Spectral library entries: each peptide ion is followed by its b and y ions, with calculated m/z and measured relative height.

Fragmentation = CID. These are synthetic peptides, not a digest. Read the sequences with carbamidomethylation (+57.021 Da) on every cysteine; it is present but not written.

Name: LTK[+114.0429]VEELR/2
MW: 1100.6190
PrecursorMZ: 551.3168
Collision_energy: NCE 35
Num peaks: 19
175.119 12 y(1)
215.139 7 b(2)
273.648 1 y(4)²⁺
288.203 48 y(2)
343.198 3 b(5)²⁺
407.719 3 b(6)²⁺
417.246 28 y(3)
444.251 100 y(6)²⁺
457.277 36 b(3)
464.261 4 b(7)²⁺
494.775 88 y(7)²⁺
546.288 20 y(4)
556.345 2 b(4)
645.357 75 y(5)
685.388 17 b(5)
814.430 18 b(6)
887.495 32 y(6)
927.515 11 b(7)
988.542 4 y(7)

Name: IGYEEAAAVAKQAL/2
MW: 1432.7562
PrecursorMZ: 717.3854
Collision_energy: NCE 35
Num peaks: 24
331.198 5 y(3)
459.293 24 y(4)
463.219 4 b(4)
530.330 45 y(5)
552.290 3 b(11)²⁺
592.261 5 b(5)
616.320 36 b(12)²⁺
629.398 37 y(6)
632.333 4 y(12)²⁺
651.838 100 b(13)²⁺
660.843 9 y(13)²⁺
663.298 8 b(6)
700.435 22 y(7)
734.336 12 b(7)
771.472 15 y(8)
805.373 27 b(8)
842.509 9 y(9)
904.441 52 b(9)
971.552 6 y(10)
975.478 33 b(10)
1100.595 3 y(11)
1103.573 21 b(11)
1231.632 14 b(12)
1302.669 4 b(13)

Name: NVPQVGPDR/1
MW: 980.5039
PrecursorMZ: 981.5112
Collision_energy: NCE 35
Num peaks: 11
311.171 2 b(3)
387.199 3 y(3)
439.230 3 b(4)
444.220 17 y(4)
538.298 14 b(5)
543.289 26 y(5)
595.320 16 b(6)
671.347 2 y(6)
768.400 100 y(7)
807.400 11 b(8)
867.468 23 y(8)

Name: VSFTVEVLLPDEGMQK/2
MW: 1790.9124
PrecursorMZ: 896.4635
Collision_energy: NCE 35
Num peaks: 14
463.233 3 y(4)
592.276 2 y(5)
663.335 2 b(6)
707.303 1 y(6)
762.403 5 b(7)
804.356 100 y(7)
875.487 18 b(8)
917.440 45 y(8)
988.571 33 b(9)
1030.524 19 y(9)
1129.592 6 y(10)
1258.635 9 y(11)
1329.694 2 b(12)
1645.814 1 b(15)

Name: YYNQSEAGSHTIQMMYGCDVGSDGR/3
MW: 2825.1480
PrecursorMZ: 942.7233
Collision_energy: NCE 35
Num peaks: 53
327.134 2 b(2)
347.167 2 y(3)
433.177 1 y(8)²⁺
434.199 5 y(4)
441.177 3 b(3)
491.221 26 y(5)
543.219 4 y(10)²⁺
569.235 5 b(4)
590.289 15 y(6)
608.740 4 y(11)²⁺
619.757 2 b(11)²⁺
656.267 2 b(5)
674.260 5 y(12)²⁺
676.299 4 b(12)²⁺
705.316 16 y(7)
738.289 9 y(13)²⁺
740.329 16 b(13)²⁺
785.310 4 b(6)
794.831 2 y(14)²⁺
805.849 41 b(14)²⁺
845.355 2 y(15)²⁺
856.347 9 b(7)
865.347 29 y(8)
871.369 48 b(15)²⁺
913.369 6 b(8)
922.368 100 y(9)
952.901 5 b(16)²⁺
957.401 5 y(17)²⁺
981.411 13 b(17)²⁺
985.911 16 y(18)²⁺
1000.401 2 b(9)
1021.430 12 y(19)²⁺
1061.427 12 b(18)²⁺
1085.432 84 y(10)
1118.940 26 b(19)²⁺
1129.467 28 y(21)²⁺
1137.460 2 b(10)
1168.474 46 b(20)²⁺
1193.496 9 y(22)²⁺
1196.985 17 b(21)²⁺
1216.472 22 y(11)
1238.507 3 b(11)
1240.501 10 b(22)²⁺
1250.518 47 y(23)²⁺
1298.015 21 b(23)²⁺
1326.525 2 b(24)²⁺
1332.050 2 y(24)²⁺
1347.513 15 y(12)
1351.591 11 b(12)
1475.571 6 y(13)
1479.650 7 b(13)
1610.690 2 b(14)
1741.731 4 b(15)

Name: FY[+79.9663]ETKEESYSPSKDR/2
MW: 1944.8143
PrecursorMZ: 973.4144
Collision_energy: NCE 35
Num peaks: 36
290.146 7 y(2)
391.105 19 b(2)
418.241 1 y(3)
470.230 7 y(8)²⁺
504.192 1 b(7)²⁺
505.273 7 y(4)
520.148 27 b(3)
547.708 1 b(8)²⁺
602.326 85 y(5)
621.196 31 b(4)
629.239 8 b(9)²⁺
663.320 8 y(11)²⁺
672.755 6 b(10)²⁺
689.358 94 y(6)
713.844 12 y(12)²⁺
749.291 10 b(5)
764.798 2 b(12)²⁺
778.365 20 y(13)²⁺
852.421 31 y(7)
878.333 13 b(6)
886.359 7 b(14)²⁺
899.880 7 y(14)²⁺
939.453 76 y(8)
1007.376 40 b(7)
1068.496 86 y(9)
1094.408 10 b(8)
1197.538 100 y(10)
1257.471 26 b(9)
1325.633 20 y(11)
1344.503 22 b(10)
1426.681 24 y(12)
1441.556 2 b(11)
1528.588 1 b(12)
1555.724 3 y(13)
1656.683 12 b(13)
1771.710 36 b(14)

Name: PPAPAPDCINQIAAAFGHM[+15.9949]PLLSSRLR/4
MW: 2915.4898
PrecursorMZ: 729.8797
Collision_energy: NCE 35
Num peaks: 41
266.150 2 b(3)
409.233 2 y(10)³⁺
434.240 12 b(5)
471.298 2 y(8)²⁺
477.263 2 y(12)³⁺
500.942 2 y(13)³⁺
524.621 4 y(14)³⁺
531.293 1 b(6)
548.300 5 y(15)³⁺
585.994 5 y(16)³⁺
613.345 6 y(10)²⁺
618.368 2 y(5)
628.681 3 y(17)³⁺
641.856 17 y(11)²⁺
646.320 5 b(7)
666.695 5 y(18)³⁺
704.390 3 y(19)³⁺
715.390 34 y(12)²⁺
750.909 21 y(13)²⁺
757.733 3 y(20)³⁺
786.427 37 y(14)²⁺
806.350 12 b(8)
821.946 100 y(15)²⁺
828.426 4 y(22)³⁺
844.536 4 y(7)
852.105 4 y(23)³⁺
877.105 3 b(25)³⁺
878.488 24 y(16)²⁺
884.456 7 y(24)³⁺
908.135 4 y(25)³⁺
914.944 3 b(18)²⁺
919.434 14 b(9)
940.486 2 y(26)³⁺
941.589 3 y(8)
942.517 9 y(17)²⁺
988.461 3 b(19)²⁺
999.539 6 y(18)²⁺
1033.477 4 b(10)
1036.988 1 b(20)²⁺
1161.536 10 b(11)
1274.620 1 b(12)

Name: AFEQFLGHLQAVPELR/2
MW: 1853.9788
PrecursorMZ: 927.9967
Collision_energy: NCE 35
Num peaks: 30
288.203 9 y(2)
417.246 2 y(3)
476.214 2 b(4)
514.298 70 y(4)
522.269 1 b(9)²⁺
586.298 100 b(10)²⁺
613.367 13 y(5)
616.859 2 y(11)²⁺
623.282 4 b(5)
684.404 16 y(6)
690.393 2 y(12)²⁺
719.878 3 b(13)²⁺
736.366 3 b(6)
754.423 7 y(13)²⁺
793.388 2 b(7)
812.462 22 y(7)
818.944 5 y(14)²⁺
840.941 1 b(15)²⁺
892.478 3 y(15)²⁺
930.447 2 b(8)
1043.531 19 b(9)
1062.605 21 y(9)
1119.627 44 y(10)
1171.589 14 b(10)
1232.711 18 y(11)
1242.627 15 b(11)
1341.695 84 b(12)
1379.779 5 y(12)
1567.790 6 b(14)
1680.874 6 b(15)

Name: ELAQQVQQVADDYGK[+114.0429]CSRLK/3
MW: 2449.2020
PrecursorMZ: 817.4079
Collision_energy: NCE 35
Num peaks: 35
260.197 2 y(2)
314.171 2 b(3)
332.184 1 y(5)²⁺
416.298 1 y(3)
442.230 2 b(4)
453.253 2 y(6)²⁺
481.764 4 y(7)²⁺
503.330 1 y(4)
563.295 11 y(8)²⁺
570.288 4 b(5)
620.809 12 y(9)²⁺
663.361 2 y(5)
669.357 7 b(6)
678.322 9 y(10)²⁺
713.841 31 y(11)²⁺
763.375 22 y(12)²⁺
797.415 4 b(7)
827.404 16 y(13)²⁺
891.434 90 y(14)²⁺
894.432 1 b(15)²⁺
905.499 1 y(6)
925.474 2 b(8)
940.968 98 y(15)²⁺
962.520 2 y(7)
974.447 3 b(16)²⁺
1004.997 100 y(16)²⁺
1024.542 2 b(9)
1069.026 30 y(17)²⁺
1095.579 7 b(10)
1104.545 30 y(18)²⁺
1125.583 3 y(8)
1152.556 2 b(19)²⁺
1161.087 1 y(19)²⁺
1210.606 1 b(11)
1240.610 1 y(9)

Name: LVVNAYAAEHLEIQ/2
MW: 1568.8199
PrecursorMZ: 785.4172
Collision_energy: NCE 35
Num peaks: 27
260.160 23 y(2)
389.203 2 y(3)
426.271 1 b(4)
497.308 5 b(5)
502.287 2 y(4)
534.777 2 b(10)²⁺
591.319 2 b(11)²⁺
639.346 8 y(5)
655.841 63 b(12)²⁺
660.372 4 b(6)
679.341 5 y(12)²⁺
712.383 36 b(13)²⁺
728.875 1 y(13)²⁺
731.409 5 b(7)
768.389 11 y(6)
802.446 2 b(8)
839.426 9 y(7)
910.463 9 y(8)
931.488 4 b(9)
1068.547 5 b(10)
1073.526 11 y(9)
1144.563 3 y(10)
1181.631 10 b(11)
1258.606 4 y(11)
1310.674 100 b(12)
1357.675 3 y(12)
1423.758 55 b(13)

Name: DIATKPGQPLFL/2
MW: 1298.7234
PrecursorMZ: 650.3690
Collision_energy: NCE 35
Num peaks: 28
229.118 17 b(2)
279.170 19 y(2)
300.155 9 b(3)
313.679 1 b(6)²⁺
342.190 6 b(7)²⁺
392.254 1 y(3)
401.203 33 b(4)
406.219 3 b(8)²⁺
450.271 2 y(8)²⁺
454.745 2 b(9)²⁺
489.307 61 y(4)
500.795 6 y(9)²⁺
511.287 19 b(10)²⁺
529.298 27 b(5)
536.313 86 y(10)²⁺
584.822 100 b(11)²⁺
592.856 9 y(11)²⁺
617.366 5 y(5)
626.351 5 b(6)
683.372 3 b(7)
771.440 77 y(7)
811.431 58 b(8)
899.535 21 y(8)
908.484 2 b(9)
1000.583 15 y(9)
1021.568 26 b(10)
1071.620 19 y(10)
1168.636 5 b(11)